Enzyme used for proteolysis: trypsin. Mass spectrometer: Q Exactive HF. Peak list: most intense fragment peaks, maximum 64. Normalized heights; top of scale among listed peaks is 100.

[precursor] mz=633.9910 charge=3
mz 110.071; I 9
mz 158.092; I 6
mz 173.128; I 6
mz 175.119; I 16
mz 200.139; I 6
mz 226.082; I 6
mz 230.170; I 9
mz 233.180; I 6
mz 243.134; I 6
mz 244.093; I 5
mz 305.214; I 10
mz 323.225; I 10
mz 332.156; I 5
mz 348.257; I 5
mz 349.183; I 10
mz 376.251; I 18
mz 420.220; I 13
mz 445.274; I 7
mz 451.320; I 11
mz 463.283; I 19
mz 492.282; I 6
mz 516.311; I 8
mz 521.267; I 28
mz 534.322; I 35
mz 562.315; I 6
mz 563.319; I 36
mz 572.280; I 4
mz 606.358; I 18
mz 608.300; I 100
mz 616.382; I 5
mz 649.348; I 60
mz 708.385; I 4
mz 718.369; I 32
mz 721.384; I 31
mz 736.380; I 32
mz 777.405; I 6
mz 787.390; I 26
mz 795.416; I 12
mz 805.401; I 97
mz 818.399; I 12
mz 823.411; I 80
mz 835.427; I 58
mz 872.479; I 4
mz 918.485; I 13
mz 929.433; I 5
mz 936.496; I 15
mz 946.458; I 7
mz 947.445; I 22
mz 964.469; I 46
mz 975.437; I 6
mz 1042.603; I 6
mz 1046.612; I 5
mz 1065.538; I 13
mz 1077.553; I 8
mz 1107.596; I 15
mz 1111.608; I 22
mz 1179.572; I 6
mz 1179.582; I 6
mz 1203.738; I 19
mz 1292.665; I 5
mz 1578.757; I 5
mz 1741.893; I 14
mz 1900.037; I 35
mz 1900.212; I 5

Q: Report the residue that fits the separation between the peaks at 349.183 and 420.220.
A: The spacing comes out at 71.037. That corresponds to alanine (A), residue mass 71.037.

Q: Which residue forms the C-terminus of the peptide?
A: R (arginine).

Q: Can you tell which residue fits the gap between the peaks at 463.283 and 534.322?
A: The match is alanine (A): gap 71.039, residue mass 71.037.

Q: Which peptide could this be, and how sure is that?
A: (+304.21)-ASADSSLENLSTASSR
Confidence in the match: high, 99%
Other contenders: none in contention

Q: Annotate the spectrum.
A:
158.09 y1-NH3
175.12 y1
226.08 internal EN-H2O
243.13 internal LE
244.09 internal EN
305.21 cleaved tag
332.16 y3-NH3
348.26 a1
349.18 y3
376.25 b1
420.22 y4
445.27 b2-H2O
463.28 b2
516.31 b3-H2O
521.27 y5
534.32 b3
608.30 y6
649.35 b4
708.39 a5
718.37 b5-H2O
721.38 y7
736.38 b5
795.42 a6
805.40 b6-H2O
818.40 y8-NH3
823.41 b6
835.43 y8
918.49 b7-H2O
936.50 b7
946.46 y9-H2O
947.45 y9-NH3
964.47 y9
1065.54 b8
1077.55 y10
1179.58 b9
1292.67 b10

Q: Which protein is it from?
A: RAS protein activator like 2 (Rasal2, A0A8I6ABU3), residues 938 to 953; it is shared, with other genes numbering 1.

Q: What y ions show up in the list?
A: y1, y3, y4, y5, y6, y7, y8, y9 and y10.

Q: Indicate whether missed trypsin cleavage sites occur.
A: None were missed.

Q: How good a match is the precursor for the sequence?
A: The calculated m/z equals 633.9908; accordingly, the error equals +0.3 ppm.